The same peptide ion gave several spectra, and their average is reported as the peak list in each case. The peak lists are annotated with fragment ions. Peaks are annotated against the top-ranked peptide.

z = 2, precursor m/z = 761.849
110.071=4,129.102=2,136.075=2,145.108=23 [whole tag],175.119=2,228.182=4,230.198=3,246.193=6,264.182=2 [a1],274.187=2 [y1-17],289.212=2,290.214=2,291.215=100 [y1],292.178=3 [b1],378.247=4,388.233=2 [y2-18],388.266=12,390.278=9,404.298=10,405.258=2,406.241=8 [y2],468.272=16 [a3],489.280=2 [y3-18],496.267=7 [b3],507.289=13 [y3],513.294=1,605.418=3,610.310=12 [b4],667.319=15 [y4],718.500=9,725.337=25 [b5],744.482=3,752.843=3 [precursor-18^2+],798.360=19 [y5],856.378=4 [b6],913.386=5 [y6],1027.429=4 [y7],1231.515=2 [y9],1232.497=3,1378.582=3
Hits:
* (+144.10)-FGFNDMC(+57.02)TDK(+144.10) | 99%
PTMs: an iTRAQ 4-plex tag on the N-terminus, carbamidomethylation on C7 and an iTRAQ 4-plex tag on K10
Chemical formula: C60[13C]6H99N15[15N]2O20S2
Matched intensity: 76%
Cleavages seen: 8 of 9

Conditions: The material is from Plasmodium falciparum. The fragments were produced by HCD.